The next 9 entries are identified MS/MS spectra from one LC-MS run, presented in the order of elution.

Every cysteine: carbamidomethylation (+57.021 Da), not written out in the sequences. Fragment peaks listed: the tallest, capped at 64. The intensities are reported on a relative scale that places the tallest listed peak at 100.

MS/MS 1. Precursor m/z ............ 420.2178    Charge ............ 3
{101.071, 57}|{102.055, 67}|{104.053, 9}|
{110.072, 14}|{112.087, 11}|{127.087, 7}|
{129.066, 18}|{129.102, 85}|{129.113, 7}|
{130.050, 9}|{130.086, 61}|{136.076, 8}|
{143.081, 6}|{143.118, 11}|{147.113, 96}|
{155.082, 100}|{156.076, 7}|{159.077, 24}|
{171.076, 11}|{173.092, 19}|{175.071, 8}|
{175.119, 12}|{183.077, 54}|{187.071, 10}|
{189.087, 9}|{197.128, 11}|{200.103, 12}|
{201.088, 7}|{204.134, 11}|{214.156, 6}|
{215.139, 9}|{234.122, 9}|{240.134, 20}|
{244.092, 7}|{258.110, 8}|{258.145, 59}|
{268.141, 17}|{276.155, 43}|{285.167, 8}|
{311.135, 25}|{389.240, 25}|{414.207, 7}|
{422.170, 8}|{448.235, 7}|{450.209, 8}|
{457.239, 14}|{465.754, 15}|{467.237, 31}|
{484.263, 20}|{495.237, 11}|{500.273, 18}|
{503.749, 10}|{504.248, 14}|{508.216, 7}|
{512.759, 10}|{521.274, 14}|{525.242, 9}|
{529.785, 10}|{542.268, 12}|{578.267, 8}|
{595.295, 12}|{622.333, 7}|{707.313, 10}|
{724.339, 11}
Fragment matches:
147.113 y(1) +K
276.155 y(2) +E
389.240 y(3) +I
465.754 y(7)++
529.785 y(8)++ +Q
201.088 b(2) +EA
129.102 y(1)-H2O
130.086 y(1)-NH3
258.145 y(2)-H2O
500.273 y(4)-NH3
457.239 y(7)-NH3++
521.274 y(8)-NH3++
183.077 b(2)-H2O
311.135 b(3)-H2O
467.237 b(4)-H2O
234.122 b(4)-H2O++
595.295 b(5)-H2O
724.339 b(6)-H2O
102.055 a(1)
173.092 a(2)
200.103 internal AQ
258.110 internal QE
285.167 internal QR
414.207 internal RQE
484.263 internal AQRQ
542.268 internal QRQE
101.071 immonium Q
112.087 immonium R-NH3
129.113 immonium R
Match: EAQRQEQIEK [0.99]
PTMs: none
Calculated monoisotopic mass: 1257.6313 Da
Precursor mass error: +0.2 ppm
Bonds covered: 5 of 9

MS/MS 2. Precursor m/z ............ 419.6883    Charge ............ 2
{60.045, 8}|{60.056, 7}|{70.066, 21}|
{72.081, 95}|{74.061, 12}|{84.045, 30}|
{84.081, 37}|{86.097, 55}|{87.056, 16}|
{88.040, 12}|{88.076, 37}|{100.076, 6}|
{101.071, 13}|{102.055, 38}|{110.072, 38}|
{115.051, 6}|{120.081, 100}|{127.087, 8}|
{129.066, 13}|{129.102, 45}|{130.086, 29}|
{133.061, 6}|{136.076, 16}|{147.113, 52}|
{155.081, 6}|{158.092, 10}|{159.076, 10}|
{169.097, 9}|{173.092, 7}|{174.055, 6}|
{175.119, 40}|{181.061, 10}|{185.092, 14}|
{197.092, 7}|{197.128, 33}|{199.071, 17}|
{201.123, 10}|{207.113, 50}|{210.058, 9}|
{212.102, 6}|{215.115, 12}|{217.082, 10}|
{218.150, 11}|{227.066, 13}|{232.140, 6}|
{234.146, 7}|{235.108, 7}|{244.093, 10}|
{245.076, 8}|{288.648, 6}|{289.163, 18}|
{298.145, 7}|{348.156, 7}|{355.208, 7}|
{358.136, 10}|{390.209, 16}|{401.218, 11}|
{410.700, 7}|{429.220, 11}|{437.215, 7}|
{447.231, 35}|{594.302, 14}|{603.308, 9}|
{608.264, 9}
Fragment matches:
175.119 y(1) +R
232.140 y(2) +G
289.163 y(3) +G
390.209 y(4) +T
447.231 y(5) +G
594.302 y(6) +F
245.076 b(2) +ED
158.092 y(1)-NH3
215.115 y(2)-NH3
429.220 y(5)-H2O
288.648 y(6)-H2O++
227.066 b(2)-H2O
102.055 a(1)
217.082 a(2)
74.061 immonium T
84.045 immonium E-H2O
88.040 immonium D
120.081 immonium F
Match: EDFGTGGR [0.99]
PTMs: none
Calculated monoisotopic mass: 837.3617 Da
Precursor mass error: +0.4 ppm
Bonds covered: 6 of 7

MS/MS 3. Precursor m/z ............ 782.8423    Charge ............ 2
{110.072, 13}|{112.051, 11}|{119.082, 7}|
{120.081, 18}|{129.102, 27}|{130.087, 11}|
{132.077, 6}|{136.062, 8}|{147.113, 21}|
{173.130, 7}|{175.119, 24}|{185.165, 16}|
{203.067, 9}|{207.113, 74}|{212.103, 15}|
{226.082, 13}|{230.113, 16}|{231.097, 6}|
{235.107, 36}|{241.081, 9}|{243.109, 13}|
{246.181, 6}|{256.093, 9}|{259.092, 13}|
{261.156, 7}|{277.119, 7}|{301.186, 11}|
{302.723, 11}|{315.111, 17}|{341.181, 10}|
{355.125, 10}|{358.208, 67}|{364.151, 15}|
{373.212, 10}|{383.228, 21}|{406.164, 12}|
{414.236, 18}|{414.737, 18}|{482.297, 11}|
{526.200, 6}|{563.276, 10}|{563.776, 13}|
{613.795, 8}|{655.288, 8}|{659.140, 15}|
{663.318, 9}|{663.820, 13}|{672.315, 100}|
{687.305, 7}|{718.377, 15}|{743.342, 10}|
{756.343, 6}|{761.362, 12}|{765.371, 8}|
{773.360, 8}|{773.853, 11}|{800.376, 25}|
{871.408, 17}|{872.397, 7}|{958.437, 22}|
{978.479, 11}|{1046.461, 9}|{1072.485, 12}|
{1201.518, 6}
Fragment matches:
147.113 y(1) +K
261.156 y(2) +N
358.208 y(3) +P
672.315 y(6) +PGC
743.342 y(7) +A
800.376 y(8) +G
871.408 y(9) +A
958.437 y(10) +S
1072.485 y(11) +N
1201.518 y(12) +E
235.107 b(2) +SF
364.151 b(3) +E
129.102 y(1)-H2O
130.087 y(1)-NH3
341.181 y(3)-NH3
655.288 y(6)-NH3
207.113 a(2)
212.103 internal PN
231.097 internal EE-CO
241.081 internal EE-H2O
259.092 internal EE
277.119 internal FE
315.111 internal PGC
120.081 immonium F
Match: SFEENSAGAPGCPNK [0.99]
PTMs: only the fixed ones
Calculated monoisotopic mass: 1563.6624 Da
Precursor mass error: +4.9 ppm
Bonds covered: 11 of 14

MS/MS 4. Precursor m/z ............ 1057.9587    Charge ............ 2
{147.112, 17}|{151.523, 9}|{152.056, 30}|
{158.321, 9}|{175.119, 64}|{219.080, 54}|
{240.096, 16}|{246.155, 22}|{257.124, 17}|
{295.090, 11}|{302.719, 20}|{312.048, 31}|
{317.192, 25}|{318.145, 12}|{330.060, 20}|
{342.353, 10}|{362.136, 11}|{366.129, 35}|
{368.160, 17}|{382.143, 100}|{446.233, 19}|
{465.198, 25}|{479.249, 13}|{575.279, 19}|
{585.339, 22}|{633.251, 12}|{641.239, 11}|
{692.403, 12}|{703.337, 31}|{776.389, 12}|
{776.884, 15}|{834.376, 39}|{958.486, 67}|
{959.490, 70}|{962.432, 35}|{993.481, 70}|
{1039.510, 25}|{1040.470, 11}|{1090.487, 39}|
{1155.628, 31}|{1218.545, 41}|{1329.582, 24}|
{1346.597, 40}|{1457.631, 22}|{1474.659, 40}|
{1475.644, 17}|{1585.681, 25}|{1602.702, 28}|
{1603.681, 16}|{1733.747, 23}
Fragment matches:
175.119 y(1) +R
246.155 y(2) +A
317.192 y(3) +A
446.233 y(4) +E
575.279 y(5) +E
703.337 y(6) +Q
834.376 y(7) +M
962.432 y(8) +Q
1090.487 y(9) +Q
1218.545 y(10) +Q
1346.597 y(11) +Q
1474.659 y(12) +Q
1602.702 y(13) +Q
1733.747 y(14) +M
219.080 b(2) +M[Oxidation]A
382.143 b(3) +Y
641.239 b(5) +MQ
1329.582 y(11)-NH3
1457.631 y(12)-NH3
1585.681 y(13)-NH3
318.145 b(3)-CH4SO
257.124 internal QQ
Match: M[Oxidation]AYMQQQQQQMQEEAAR [0.99]
PTMs: oxidation on M1
Calculated monoisotopic mass: 2113.8979 Da
Precursor mass error: +2.3 ppm
Bonds covered: 15 of 16

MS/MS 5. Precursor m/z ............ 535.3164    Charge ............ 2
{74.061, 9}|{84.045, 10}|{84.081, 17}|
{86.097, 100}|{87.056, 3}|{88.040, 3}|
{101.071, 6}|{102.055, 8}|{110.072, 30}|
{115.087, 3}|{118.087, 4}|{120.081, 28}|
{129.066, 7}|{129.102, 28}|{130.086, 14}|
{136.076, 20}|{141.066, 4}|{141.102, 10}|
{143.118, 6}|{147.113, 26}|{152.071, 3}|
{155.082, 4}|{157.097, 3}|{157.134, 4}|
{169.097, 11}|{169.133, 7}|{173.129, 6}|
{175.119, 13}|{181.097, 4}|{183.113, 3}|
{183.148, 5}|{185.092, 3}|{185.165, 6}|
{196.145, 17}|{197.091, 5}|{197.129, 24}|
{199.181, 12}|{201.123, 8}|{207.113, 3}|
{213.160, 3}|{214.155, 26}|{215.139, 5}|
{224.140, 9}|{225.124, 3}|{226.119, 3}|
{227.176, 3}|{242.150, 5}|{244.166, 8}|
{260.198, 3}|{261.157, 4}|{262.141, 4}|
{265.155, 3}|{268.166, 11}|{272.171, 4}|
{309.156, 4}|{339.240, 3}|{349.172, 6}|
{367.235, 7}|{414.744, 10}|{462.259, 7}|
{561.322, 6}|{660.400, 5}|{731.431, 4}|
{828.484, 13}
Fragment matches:
147.113 y(1) +K
262.141 y(2) +D
349.172 y(3) +S
462.259 y(4) +L
561.322 y(5) +V
660.400 y(6) +V
731.431 y(7) +A
828.484 y(8) +P
414.744 y(8)++
242.150 b(2) +QL
129.102 y(1)-H2O
130.086 y(1)-NH3
224.140 b(2)-H2O
225.124 b(2)-NH3
101.071 a(1)
214.155 a(2)
268.166 internal PAV
367.235 internal PAVV
84.045 immonium Q-NH3
84.081 immonium K-NH3
86.097 immonium L/I
88.040 immonium D
Match: QLPAVVLSDK [0.99]
PTMs: none
Calculated monoisotopic mass: 1068.6179 Da
Precursor mass error: +0.3 ppm
Bonds covered: 8 of 9

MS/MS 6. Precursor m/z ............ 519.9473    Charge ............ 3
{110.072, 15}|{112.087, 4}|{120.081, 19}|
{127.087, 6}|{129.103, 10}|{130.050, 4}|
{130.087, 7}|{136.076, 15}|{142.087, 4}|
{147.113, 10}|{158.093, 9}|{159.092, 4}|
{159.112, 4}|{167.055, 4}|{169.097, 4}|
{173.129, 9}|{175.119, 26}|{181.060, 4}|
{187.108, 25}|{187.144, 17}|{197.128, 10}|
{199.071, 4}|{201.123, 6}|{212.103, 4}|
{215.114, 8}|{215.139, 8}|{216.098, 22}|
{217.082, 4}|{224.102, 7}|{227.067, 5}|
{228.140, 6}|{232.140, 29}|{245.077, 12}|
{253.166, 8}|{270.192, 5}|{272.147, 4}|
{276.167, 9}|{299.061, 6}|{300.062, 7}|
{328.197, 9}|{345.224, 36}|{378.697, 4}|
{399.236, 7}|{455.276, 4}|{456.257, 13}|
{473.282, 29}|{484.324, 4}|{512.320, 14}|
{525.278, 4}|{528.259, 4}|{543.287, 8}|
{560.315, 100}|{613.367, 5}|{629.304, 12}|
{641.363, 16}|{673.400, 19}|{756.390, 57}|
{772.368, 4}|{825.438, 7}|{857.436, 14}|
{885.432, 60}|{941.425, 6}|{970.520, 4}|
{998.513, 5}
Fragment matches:
175.119 y(1) +R
232.140 y(2) +G
345.224 y(3) +I
473.282 y(4) +Q
560.315 y(5) +S
673.400 y(6) +L
270.192 b(2) +IR
399.236 b(3) +E
512.320 b(4) +L
641.363 b(5) +E
756.390 b(6) +D
378.697 b(6)++
885.432 b(7) +E
998.513 b(8) +L
158.093 y(1)-NH3
215.114 y(2)-NH3
328.197 y(3)-NH3
455.276 y(4)-H2O
456.257 y(4)-NH3
272.147 y(5)-NH3++
253.166 b(2)-NH3
127.087 b(2)-NH3++
484.324 a(4)
613.367 a(5)
857.436 a(7)
970.520 a(8)
173.129 internal LS-CO
201.123 internal LS
216.098 internal SQ
217.082 internal ED-CO
227.067 internal ED-H2O
245.077 internal ED
112.087 immonium R-NH3
Match: IRELEDELSQIGR [0.99]
PTMs: none
Calculated monoisotopic mass: 1556.8158 Da
Precursor mass error: +2.7 ppm
Bonds covered: 11 of 12

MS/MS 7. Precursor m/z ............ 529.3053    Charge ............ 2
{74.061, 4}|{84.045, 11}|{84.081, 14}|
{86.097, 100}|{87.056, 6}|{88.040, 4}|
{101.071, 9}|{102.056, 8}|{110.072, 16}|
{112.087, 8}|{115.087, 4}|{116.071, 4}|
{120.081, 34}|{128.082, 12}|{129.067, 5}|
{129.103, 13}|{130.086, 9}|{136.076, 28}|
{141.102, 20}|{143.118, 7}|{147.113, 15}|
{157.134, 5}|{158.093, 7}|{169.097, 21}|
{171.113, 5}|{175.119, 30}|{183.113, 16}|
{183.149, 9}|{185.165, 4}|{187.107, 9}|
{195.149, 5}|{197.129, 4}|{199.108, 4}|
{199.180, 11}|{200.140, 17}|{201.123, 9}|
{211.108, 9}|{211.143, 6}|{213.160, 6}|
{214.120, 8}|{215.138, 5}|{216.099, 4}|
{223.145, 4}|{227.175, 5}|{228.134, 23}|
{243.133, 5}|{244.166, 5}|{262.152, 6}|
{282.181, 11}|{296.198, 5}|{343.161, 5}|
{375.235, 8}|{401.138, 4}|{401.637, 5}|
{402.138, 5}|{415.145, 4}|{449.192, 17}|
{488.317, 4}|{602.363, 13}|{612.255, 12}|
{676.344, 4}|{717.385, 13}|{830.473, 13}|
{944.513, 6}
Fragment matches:
175.119 y(1) +R
262.152 y(2) +S
375.235 y(3) +I
488.317 y(4) +I
602.363 y(5) +N
717.385 y(6) +D
830.473 y(7) +L
944.513 y(8) +N
228.134 b(2) +LN
158.093 y(1)-NH3
211.108 b(2)-NH3
200.140 a(2)
343.161 internal NLD
86.097 immonium L/I
87.056 immonium N
88.040 immonium D
112.087 immonium R-NH3
Match: LNLDNIISR [0.99]
PTMs: none
Calculated monoisotopic mass: 1056.5928 Da
Precursor mass error: +3.1 ppm
Bonds covered: 8 of 8

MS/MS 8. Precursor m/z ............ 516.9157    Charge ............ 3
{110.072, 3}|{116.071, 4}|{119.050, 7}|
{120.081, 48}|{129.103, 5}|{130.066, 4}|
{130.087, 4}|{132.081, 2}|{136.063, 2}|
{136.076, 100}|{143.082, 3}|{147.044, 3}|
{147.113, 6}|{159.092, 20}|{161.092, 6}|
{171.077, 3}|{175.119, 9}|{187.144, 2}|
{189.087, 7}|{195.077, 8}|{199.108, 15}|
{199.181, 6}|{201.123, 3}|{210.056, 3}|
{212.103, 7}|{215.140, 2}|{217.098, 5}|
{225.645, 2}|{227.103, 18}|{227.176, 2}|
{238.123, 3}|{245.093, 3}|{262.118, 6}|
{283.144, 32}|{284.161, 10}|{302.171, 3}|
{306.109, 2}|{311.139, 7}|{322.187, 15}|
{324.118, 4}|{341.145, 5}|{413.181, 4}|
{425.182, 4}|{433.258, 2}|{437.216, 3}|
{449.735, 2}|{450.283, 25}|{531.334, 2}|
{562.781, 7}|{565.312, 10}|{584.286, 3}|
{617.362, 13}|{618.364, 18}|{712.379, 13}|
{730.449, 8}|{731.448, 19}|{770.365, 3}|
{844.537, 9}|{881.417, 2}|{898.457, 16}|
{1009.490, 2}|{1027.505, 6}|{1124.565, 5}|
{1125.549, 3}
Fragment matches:
147.113 y(1) +K
450.283 y(3) +FR
225.645 y(3)++
565.312 y(4) +D
712.379 y(5) +F
898.457 y(6) +W
449.735 y(6)++
1027.505 y(7) +E
562.781 y(8)++ +P
311.139 b(2) +YF
425.182 b(3) +N
129.103 y(1)-H2O
130.087 y(1)-NH3
433.258 y(3)-NH3
1009.490 y(7)-H2O
283.144 a(2)
199.108 internal PE-CO
212.103 internal NP
227.103 internal PE
262.118 internal FN
341.145 internal NPE
413.181 internal PEW
120.081 immonium F
136.076 immonium Y
159.092 immonium W
Match: YFNPEWFDFRK [0.99]
PTMs: none
Calculated monoisotopic mass: 1547.7197 Da
Precursor mass error: +3.6 ppm
Bonds covered: 8 of 10

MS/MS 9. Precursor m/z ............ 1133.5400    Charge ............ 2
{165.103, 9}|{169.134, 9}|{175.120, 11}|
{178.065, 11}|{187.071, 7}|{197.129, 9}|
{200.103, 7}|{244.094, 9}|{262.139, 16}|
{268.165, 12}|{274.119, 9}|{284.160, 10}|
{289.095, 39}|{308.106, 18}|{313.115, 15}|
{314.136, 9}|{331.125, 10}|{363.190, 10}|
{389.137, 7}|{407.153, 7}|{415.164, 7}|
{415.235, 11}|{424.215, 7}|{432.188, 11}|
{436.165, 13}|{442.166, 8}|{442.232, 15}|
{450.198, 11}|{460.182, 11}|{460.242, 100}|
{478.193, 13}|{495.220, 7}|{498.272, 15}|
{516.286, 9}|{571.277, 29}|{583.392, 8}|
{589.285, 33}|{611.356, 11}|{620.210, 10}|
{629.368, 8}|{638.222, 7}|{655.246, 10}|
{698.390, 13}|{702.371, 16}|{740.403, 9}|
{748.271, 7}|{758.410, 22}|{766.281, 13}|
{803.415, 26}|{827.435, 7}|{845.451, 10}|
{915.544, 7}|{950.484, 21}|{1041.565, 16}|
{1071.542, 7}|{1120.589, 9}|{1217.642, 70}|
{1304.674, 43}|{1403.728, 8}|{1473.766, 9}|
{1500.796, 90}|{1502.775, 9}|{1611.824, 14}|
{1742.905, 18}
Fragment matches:
262.139 y(2) +DK
363.190 y(3) +T
460.242 y(4) +P
589.285 y(5) +E
702.371 y(6) +I
803.415 y(7) +T
950.484 y(8) +F
1120.589 y(10) +GL
1217.642 y(11) +P
1304.674 y(12) +S
1403.728 y(13) +V
1500.796 y(14) +P
187.071 b(2) +AD
244.094 b(3) +G
331.125 b(4) +S
478.193 b(5) +F
638.222 b(6) +C
766.281 b(7) +Q
442.232 y(4)-H2O
571.277 y(5)-H2O
1611.824 y(15)-NH3
313.115 b(4)-H2O
460.182 b(5)-H2O
620.210 b(6)-H2O
748.271 b(7)-H2O
450.198 a(5)
169.134 internal PV-CO
197.129 internal PV
268.165 internal PGL
284.160 internal PVS
289.095 internal CQ
308.106 internal FC
314.136 internal PTD
415.235 internal PGLF
436.165 internal FCQ
516.286 internal PGLFT
629.368 internal PGLFTI
Match: ADGSFCQPVSPGLFTIEPTDK [0.99]
PTMs: only the fixed ones
Calculated monoisotopic mass: 2265.0623 Da
Precursor mass error: +1.4 ppm
Bonds covered: 17 of 20

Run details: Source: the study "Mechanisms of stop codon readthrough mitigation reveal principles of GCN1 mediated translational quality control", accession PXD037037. Organisms in this study: Caenorhabditis elegans and Homo sapiens. For digestion, trypsin was used. Instrument = Q Exactive HF; fragmentation = HCD.